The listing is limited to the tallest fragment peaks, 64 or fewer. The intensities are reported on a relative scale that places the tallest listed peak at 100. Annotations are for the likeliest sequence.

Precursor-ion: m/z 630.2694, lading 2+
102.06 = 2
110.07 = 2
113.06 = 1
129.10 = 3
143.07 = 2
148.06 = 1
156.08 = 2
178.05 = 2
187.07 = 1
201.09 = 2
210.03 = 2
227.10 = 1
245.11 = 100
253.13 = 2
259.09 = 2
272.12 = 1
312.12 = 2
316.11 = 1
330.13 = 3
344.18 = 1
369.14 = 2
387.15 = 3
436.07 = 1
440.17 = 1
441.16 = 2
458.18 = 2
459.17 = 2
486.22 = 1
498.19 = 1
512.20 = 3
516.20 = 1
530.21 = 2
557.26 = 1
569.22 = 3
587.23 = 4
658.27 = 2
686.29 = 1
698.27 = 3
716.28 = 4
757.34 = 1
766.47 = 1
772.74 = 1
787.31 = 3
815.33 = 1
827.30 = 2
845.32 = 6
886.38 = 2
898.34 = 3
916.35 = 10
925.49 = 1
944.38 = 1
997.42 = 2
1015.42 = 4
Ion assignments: 245.11 [y2] | 916.35 [b9] | 845.32 [b8] | 587.23 [b6] | 716.28 [b7] | 1015.42 [b10] | 387.15 [internal-EAGE] | 898.34 [b9-H2O] | 569.22 [b6-H2O] | 330.13 [b3] | 698.27 [b7-H2O] | 512.20 [b5-H2O] | 441.16 [b4-H2O] | 201.09 [internal-EA] | 312.12 [b3-H2O] | 827.30 [b8-H2O] | 102.06 [a1] | 530.21 [b5] | 459.17 [b4] | 259.09 [b2] | 997.42 [b10-H2O] | 272.12 [internal-AEA] | 148.06 [y1] | 344.18 [y3] | 227.10 [y2-H2O] | 316.11 [internal-GEE] | 187.07 [internal-GE]
Hits:
1. EEAEAGEEAVPE, probability 0.99
PTMs: none | Theoretical neutral mass: 1258.5201 Da | Share of listed intensity explained: 81% | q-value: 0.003 | Source protein: Chromogranin-A (CHGA, P10645) | Protein positions: 235-246 | Organism: Homo sapiens | Neutral mass: 1258.524 Da | Residues the ladder does not order: none

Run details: This one is from Homo sapiens. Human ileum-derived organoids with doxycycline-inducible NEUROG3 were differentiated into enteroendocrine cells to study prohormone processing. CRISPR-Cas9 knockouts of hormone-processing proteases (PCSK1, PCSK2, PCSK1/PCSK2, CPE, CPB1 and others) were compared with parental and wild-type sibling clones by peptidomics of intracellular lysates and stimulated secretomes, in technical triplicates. Sample details: genotype: wild type. The peptides were not produced by a protease digestion step. Instrument = Orbitrap Exploris 480.